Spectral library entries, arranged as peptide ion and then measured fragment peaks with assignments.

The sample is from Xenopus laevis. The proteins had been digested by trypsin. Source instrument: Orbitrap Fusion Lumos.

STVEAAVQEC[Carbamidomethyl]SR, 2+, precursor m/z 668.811
1) 100.731 / 14
2) 102.055 / 17 [imm. E]
3) 111.397 / 13
4) 115.086 / 38
5) 116.070 / 15
6) 118.502 / 13
7) 127.087 / 17
8) 127.807 / 13
9) 129.102 / 28
10) 132.077 / 50
11) 136.076 / 18
12) 143.082 / 18
13) 147.113 / 40
14) 149.045 / 19
15) 155.082 / 27
16) 159.112 / 17
17) 161.092 / 38 [a2]
18) 162.501 / 17
19) 167.055 / 27
20) 169.134 / 30
21) 171.077 / 50 [b2-H2O]
22) 175.118 / 21 [y1]
23) 189.086 / 61 [b2]
24) 201.122 / 27
25) 226.083 / 36
26) 226.119 / 34
27) 229.117 / 54
28) 243.109 / 40
29) 246.180 / 30
30) 270.144 / 100 [b3-H2O]
31) 283.137 / 23
32) 291.266 / 20
33) 300.156 / 35 [VEA internal]
34) 356.071 / 29
35) 359.029 / 92
36) 361.027 / 30
37) 422.183 / 28 [y3]
38) 430.086 / 21
39) 535.624 / 20
40) 549.684 / 21
41) 551.224 / 35 [y4]
42) 679.280 / 53 [y5]
43) 681.355 / 34
44) 778.349 / 57 [y6]
45) 844.345 / 23
46) 849.385 / 64 [y7]
47) 877.474 / 21
48) 920.427 / 65 [y8]
49) 1049.454 / 37
Posterior probability: 99%

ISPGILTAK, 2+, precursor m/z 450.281
1) 100.112 / 14
2) 101.071 / 8
3) 102.055 / 3
4) 110.071 / 3
5) 120.081 / 6
6) 125.108 / 4
7) 127.087 / 6 [PG-CO internal]
8) 128.107 / 5
9) 129.102 / 26 [y1-H2O]
10) 130.086 / 12 [y1-NH3]
11) 131.046 / 4
12) 136.076 / 3
13) 143.118 / 3 [GI-CO internal]
14) 145.097 / 3
15) 147.113 / 28 [y1]
16) 155.082 / 30 [PG internal]
17) 155.118 / 5
18) 157.097 / 8 [SP-CO internal]
19) 167.056 / 11
20) 168.056 / 8
21) 169.053 / 16
22) 170.054 / 6
23) 171.113 / 3 [GI internal]
24) 173.129 / 100 [a2]
25) 175.119 / 7
26) 183.113 / 2 [b2-H2O]
27) 185.092 / 6 [SP internal]
28) 185.165 / 4
29) 197.129 / 3 [LT-H2O internal]
30) 200.139 / 4 [y2-H2O]
31) 201.124 / 70 [b2]
32) 213.160 / 2
33) 215.140 / 3 [LT internal]
34) 218.150 / 11 [y2]
35) 224.066 / 3
36) 225.063 / 3
37) 227.040 / 4
38) 240.171 / 7
39) 241.987 / 3
40) 242.114 / 3 [SPG internal]
41) 250.988 / 8
42) 268.166 / 23 [PGI internal]
43) 319.198 / 19 [y3]
44) 322.981 / 4
45) 347.993 / 3
46) 350.224 / 33 [y7++]
47) 353.255 / 4
48) 361.027 / 10
49) 362.027 / 31
50) 363.025 / 29
51) 364.025 / 41
52) 381.250 / 7 [PGIL internal]
53) 414.273 / 2 [y4-H2O]
54) 422.242 / 4
55) 432.085 / 3
56) 432.281 / 10 [y4]
57) 464.286 / 5
58) 482.301 / 3 [PGILT internal]
59) 535.325 / 4
60) 545.365 / 5 [y5]
61) 553.331 / 3 [PGILTA internal]
62) 602.385 / 25 [y6]
63) 699.438 / 36 [y7]
64) 786.468 / 8 [y8]
Posterior probability: 99%

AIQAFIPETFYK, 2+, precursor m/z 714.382
1) 101.065 / 5
2) 101.071 / 63 [imm. Q]
3) 110.071 / 6
4) 120.080 / 24 [imm. F]
5) 129.065 / 6
6) 129.103 / 9 [y1-H2O]
7) 134.045 / 9
8) 136.076 / 13 [imm. Y]
9) 147.113 / 20 [y1]
10) 157.133 / 100 [a2]
11) 172.108 / 15 [QA-CO internal]
12) 173.128 / 7
13) 175.118 / 13
14) 178.296 / 23
15) 182.092 / 6
16) 185.128 / 44 [b2]
17) 186.087 / 7
18) 197.128 / 6
19) 199.180 / 12
20) 200.102 / 19 [QA internal]
21) 201.085 / 6
22) 201.123 / 9
23) 215.139 / 14
24) 225.124 / 7
25) 227.102 / 7 [PE internal]
26) 227.175 / 32
27) 228.135 / 9
28) 230.114 / 6
29) 233.165 / 5
30) 242.150 / 40 [IQ internal]
31) 243.133 / 11
32) 254.150 / 9
33) 262.140 / 5
34) 272.161 / 8
35) 310.142 / 8 [PET-H2O internal]
36) 310.177 / 14 [y2]
37) 313.151 / 6
38) 313.187 / 47 [b3]
39) 328.151 / 10 [PET internal]
40) 329.159 / 6
41) 340.261 / 10
42) 341.182 / 6
43) 347.171 / 23 [QAF internal]
44) 355.234 / 17
45) 357.176 / 13
46) 375.186 / 8
47) 384.224 / 27 [b4]
48) 409.155 / 6
49) 418.206 / 10
50) 423.349 / 6
51) 457.248 / 10 [y3]
52) 468.319 / 17
53) 473.254 / 6
54) 475.218 / 11 [PETF internal]
55) 486.270 / 6
56) 543.255 / 11
57) 558.293 / 12 [y4]
58) 638.284 / 6 [PETFY internal]
59) 784.387 / 65 [y6]
60) 897.470 / 14 [y7]
61) 914.515 / 7
62) 1044.536 / 12 [y8]
63) 1115.585 / 12 [y9]
64) 1210.495 / 6
Posterior probability: 99%

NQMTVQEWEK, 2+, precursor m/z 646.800
1) 102.055 / 7 [imm. E]
2) 107.509 / 7
3) 110.037 / 6
4) 112.455 / 7
5) 115.051 / 9
6) 118.724 / 8
7) 129.102 / 16 [y1-H2O]
8) 132.077 / 83
9) 139.468 / 8
10) 144.808 / 10
11) 147.113 / 19 [y1]
12) 168.798 / 9
13) 178.295 / 45
14) 209.055 / 21
15) 226.082 / 42 [b2-NH3]
16) 243.109 / 100 [b2]
17) 250.987 / 11
18) 374.153 / 12 [b3]
19) 462.237 / 15 [y3]
20) 719.336 / 13 [y5]
21) 919.450 / 21 [y7]
22) 1050.492 / 24 [y8]
Posterior probability: 99%